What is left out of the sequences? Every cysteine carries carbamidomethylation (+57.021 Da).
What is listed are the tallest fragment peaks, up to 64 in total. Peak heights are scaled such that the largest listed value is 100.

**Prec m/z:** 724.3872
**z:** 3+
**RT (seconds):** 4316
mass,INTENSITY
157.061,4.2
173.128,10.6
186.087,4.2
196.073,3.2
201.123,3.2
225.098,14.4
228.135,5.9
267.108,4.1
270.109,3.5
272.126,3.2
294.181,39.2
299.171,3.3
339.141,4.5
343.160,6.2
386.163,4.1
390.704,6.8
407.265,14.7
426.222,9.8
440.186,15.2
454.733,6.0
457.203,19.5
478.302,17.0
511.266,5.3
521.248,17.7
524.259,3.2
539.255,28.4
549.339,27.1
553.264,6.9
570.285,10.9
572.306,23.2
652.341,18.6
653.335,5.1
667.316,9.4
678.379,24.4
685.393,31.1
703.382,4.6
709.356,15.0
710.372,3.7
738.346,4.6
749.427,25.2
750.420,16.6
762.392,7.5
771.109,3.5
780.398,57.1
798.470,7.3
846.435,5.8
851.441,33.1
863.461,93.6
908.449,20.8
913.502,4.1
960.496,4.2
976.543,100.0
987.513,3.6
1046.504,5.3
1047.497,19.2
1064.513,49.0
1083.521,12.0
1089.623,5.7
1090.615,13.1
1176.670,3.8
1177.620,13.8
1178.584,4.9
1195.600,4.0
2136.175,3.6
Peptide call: SHNTVIGAAGSSILNAEAAIFK
Posterior probability: 0.99
Could also be: nothing close
Elemental formula: C95H155N27O31
Precursor mass error: +0.7 ppm
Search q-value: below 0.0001
Protein: Aspartate-semialdehyde dehydrogenase (SMACR_01246, A0A8S8ZET6)
Protein positions: 338-359
Species: Sordaria macrospora
Termini: one end was not made by the enzyme
Residues whose order the peaks leave open: S1-H2, F21-K22
Matched peaks: int TV-CO at 173.128 | int NA at 186.087 | int TV at 201.123 | b2 at 225.098 | int LN at 228.135 | int AEA at 272.126 | y2 at 294.181 | int LNA at 299.171 | b3 at 339.141 | int AEAA at 343.160 | b8²⁺ at 390.704 | y3 at 407.265 | b9²⁺ at 426.222 | b4 at 440.186 | b10²⁺ at 454.733 | y4 at 478.302 | b5-H2O at 521.248 | b5 at 539.255 | y5 at 549.339 | b6 at 652.341 | y6 at 678.379 | b7 at 709.356 | y7 at 749.427 | b8-H2O at 762.392 | b8 at 780.398 | y8-NH3 at 846.435 | b9 at 851.441 | y8 at 863.461 | b10 at 908.449 | y9 at 976.543 | b12-H2O at 1064.513 | y10 at 1089.623 | y11 at 1176.670 | b13-NH3 at 1178.584 | b13 at 1195.600

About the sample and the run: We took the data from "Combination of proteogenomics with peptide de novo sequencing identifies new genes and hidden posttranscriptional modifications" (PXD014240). The sample was taken from Sordaria macrospora. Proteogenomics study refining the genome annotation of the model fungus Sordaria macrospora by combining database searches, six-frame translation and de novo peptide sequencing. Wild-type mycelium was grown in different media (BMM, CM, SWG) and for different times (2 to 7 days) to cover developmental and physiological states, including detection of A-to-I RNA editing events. Sample details: strain: R19027 (wild type); genotype: wild type; genome: PRJNA391581; material: mycelium; time: 7 days; medium: BMM liquid medium; method: trypsin digestion, pH 8. Proteolysis was carried out with trypsin.